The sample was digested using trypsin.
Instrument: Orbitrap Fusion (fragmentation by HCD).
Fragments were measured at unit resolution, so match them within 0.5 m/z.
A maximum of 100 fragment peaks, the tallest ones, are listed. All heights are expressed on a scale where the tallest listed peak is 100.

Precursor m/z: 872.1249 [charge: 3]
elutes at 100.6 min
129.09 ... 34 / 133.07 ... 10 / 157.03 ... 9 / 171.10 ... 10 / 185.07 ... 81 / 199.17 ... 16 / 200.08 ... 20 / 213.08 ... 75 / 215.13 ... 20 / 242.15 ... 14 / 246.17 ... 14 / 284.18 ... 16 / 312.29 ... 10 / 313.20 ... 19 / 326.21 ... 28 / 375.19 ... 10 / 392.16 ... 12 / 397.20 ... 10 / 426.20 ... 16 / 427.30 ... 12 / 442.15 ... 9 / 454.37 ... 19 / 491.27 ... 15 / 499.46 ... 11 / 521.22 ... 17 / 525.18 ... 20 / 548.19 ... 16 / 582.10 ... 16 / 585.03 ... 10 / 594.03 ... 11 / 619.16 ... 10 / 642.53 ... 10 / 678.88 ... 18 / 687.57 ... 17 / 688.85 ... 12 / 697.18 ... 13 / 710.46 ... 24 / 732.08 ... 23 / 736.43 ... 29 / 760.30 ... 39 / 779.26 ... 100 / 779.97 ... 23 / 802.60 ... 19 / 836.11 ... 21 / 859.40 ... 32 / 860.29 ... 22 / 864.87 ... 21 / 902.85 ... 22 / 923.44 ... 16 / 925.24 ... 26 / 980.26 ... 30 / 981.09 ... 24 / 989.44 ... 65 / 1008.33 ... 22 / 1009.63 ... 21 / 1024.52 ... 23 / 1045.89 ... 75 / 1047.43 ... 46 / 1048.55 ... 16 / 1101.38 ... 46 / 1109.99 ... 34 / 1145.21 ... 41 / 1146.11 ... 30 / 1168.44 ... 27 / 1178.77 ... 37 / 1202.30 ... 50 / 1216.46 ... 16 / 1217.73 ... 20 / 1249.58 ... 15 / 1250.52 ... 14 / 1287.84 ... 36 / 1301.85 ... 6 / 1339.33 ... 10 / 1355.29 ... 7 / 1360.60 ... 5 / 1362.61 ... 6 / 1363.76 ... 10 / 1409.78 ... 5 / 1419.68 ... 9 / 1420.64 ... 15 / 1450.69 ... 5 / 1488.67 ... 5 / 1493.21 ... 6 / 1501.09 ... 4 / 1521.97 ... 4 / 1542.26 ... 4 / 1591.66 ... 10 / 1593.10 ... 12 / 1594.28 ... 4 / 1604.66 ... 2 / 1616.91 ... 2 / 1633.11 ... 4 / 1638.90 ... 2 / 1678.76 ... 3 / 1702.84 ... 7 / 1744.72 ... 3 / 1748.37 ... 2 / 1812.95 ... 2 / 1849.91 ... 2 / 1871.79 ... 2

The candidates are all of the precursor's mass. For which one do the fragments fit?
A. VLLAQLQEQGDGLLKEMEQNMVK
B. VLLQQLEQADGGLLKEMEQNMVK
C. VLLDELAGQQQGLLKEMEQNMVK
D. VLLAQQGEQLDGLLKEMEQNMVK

A, peptide VLLAQLQEQGDGLLKEMEQNMVK. In terms of matched b and y ions, the counts are 19 for A, 14 for B, 12 for C and 16 for D.

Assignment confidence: confident, 99%
Peak identities:
y1-H2O 129.09
a2 185.07
b2 213.08
y2 246.17
b3 326.21
b4 397.20
y4 491.27
b5 525.18
y5 619.16
y12(2+) 710.46
b16-H2O(2+) 859.40
y16(2+) or b17-H2O(2+) 925.24
y17(2+) 989.44
y8 1008.33
y18(2+) 1045.89
y19(2+) 1109.99
y20(2+) 1145.21
y10 1249.58
y10+i 1250.52
y11 1362.61
y12 1419.68
y14 1591.66
y15-NH3 1702.84
b17-NH3 1849.91